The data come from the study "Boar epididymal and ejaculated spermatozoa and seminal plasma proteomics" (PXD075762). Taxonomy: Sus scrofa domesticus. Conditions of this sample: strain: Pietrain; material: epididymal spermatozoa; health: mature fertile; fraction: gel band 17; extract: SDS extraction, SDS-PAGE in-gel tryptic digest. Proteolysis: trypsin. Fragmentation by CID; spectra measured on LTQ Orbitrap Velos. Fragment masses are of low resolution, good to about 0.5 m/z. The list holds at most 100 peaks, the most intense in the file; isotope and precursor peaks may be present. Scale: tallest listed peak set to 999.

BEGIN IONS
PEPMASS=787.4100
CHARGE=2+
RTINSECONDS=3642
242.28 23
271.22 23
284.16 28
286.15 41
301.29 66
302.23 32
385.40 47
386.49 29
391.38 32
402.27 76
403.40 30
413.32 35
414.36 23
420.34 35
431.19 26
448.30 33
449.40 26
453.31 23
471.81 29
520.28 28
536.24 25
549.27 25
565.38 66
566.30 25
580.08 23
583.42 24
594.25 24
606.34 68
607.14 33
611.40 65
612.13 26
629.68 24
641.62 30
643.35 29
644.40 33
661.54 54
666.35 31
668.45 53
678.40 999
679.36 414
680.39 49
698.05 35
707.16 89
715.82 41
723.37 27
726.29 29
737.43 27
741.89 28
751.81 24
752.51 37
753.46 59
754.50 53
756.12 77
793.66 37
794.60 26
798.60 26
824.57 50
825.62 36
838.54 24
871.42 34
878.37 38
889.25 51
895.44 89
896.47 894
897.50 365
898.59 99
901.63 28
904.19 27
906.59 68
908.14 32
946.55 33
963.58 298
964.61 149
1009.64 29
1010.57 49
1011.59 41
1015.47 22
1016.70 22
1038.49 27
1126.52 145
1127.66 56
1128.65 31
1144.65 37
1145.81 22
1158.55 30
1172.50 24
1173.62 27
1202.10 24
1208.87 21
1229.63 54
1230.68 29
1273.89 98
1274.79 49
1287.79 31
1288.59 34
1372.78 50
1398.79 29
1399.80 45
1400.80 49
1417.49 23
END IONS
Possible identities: {"SGRFYGLDLYGGLR": "confident"}
Monoisotopic mass: 1572.8049 Da
Mass error: +0.4 ppm
Intensity explained: 64%
Cleavages seen: 9 of 13
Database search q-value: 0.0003
Order taken from the database: S1-R3, L7-D8, G12-L13
Peak labels: [(271.22, "y(2)-NH3"), (284.16, "b(3)-NH3"), (301.29, "b(3)"), (402.27, "y(4)"), (420.34, "a(4)"), (431.19, "b(4)-NH3"), (448.30, "b(4)"), (565.38, "y(5)"), (566.30, "y(5) M+1"), (583.42, "a(5)"), (594.25, "b(5)-NH3"), (611.40, "b(5)"), (668.45, "b(6)"), (678.40, "y(6)"), (679.36, "y(6) M+1"), (896.47, "b(8)"), (897.50, "b(8) M+1"), (906.59, "y(8)"), (946.55, "y(9)-NH3"), (963.58, "y(9)"), (964.61, "y(9) M+1"), (1009.64, "b(9)"), (1126.52, "y(10)"), (1127.66, "y(10) M+1"), (1144.65, "a(10)"), (1229.63, "b(11)"), (1230.68, "b(11) M+1"), (1273.89, "y(11)"), (1274.79, "y(11) M+1"), (1399.80, "b(13)"), (1400.80, "b(13) M+1")]